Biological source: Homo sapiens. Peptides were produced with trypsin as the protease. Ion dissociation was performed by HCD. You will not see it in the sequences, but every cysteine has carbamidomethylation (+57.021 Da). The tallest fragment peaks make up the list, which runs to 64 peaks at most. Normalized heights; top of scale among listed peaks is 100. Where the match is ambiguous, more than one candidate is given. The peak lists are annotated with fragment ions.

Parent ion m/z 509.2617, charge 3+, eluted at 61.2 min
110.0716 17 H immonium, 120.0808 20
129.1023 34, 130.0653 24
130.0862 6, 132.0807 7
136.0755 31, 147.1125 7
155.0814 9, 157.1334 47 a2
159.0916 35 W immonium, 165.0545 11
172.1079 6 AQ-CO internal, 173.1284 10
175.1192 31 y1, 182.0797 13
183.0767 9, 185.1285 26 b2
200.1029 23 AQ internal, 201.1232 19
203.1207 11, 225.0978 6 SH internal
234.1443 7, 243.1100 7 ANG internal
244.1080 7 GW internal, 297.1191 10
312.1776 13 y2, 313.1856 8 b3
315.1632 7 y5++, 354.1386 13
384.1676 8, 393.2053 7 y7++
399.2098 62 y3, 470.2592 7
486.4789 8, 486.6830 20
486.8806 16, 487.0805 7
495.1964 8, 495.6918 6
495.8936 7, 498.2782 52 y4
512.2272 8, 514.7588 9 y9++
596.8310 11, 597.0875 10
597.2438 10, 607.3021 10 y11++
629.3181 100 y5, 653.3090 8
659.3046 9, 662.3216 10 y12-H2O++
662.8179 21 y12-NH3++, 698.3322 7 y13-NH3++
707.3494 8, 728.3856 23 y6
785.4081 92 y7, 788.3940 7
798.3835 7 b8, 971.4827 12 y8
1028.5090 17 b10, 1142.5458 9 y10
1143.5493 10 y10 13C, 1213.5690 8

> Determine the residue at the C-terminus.
Arginine, written R.

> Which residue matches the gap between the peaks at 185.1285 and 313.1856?
The two peaks differ by 128.0571; this matches glutamine (Q), residue mass 128.0586.

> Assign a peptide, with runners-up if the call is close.
LAQANGWGVMVSHR
Estimated probability: 99%